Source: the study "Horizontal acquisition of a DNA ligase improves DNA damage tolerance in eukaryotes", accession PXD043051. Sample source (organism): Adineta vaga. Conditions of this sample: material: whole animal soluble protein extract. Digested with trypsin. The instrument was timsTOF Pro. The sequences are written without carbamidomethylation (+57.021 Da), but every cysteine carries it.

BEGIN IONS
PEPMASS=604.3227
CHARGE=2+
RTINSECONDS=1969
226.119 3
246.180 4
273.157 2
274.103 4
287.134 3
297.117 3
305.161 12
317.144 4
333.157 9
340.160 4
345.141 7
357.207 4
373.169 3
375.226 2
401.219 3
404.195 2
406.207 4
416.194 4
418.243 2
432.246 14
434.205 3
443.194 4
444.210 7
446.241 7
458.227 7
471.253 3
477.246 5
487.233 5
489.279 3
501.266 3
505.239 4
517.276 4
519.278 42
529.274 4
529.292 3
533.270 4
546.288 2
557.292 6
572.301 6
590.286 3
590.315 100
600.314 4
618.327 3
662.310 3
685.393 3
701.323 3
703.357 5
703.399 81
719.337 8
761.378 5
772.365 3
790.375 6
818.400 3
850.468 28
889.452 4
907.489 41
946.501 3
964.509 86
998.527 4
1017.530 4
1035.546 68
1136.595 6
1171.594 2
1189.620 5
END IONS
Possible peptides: {"ATAGGFIASGEVK": "99%"}
Molecular formula: C53H86N14O18 | Intensity explained: 78% | Bond coverage: 11 of 12 | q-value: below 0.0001
Annotation: {"590.32": "y(6)+", "964.51": "y(10)+", "703.40": "y(7)+", "1035.55": "y(11)+", "519.28": "y(5)+", "907.49": "y(9)+", "850.47": "y(8)+", "432.25": "y(4)+", "333.16": "internal-AGGF", "345.14": "internal-ASGE", "1136.60": "y(12)+", "572.30": "y(6)-H2O+", "487.23": "b(6)-H2O+", "477.25": "a(6)+", "1017.53": "y(11)-H2O+", "246.18": "y(2)+", "340.16": "b(5)-H2O+", "274.10": "internal-SGE", "505.24": "b(6)+", "600.31": "b(7)-H2O+", "946.50": "y(10)-H2O+", "287.13": "internal-TAGG", "501.27": "y(5)-H2O+", "226.12": "b(3)-H2O+", "373.17": "internal-SGEV", "618.33": "b(7)+", "685.39": "y(7)-H2O+", "375.23": "y(3)+"}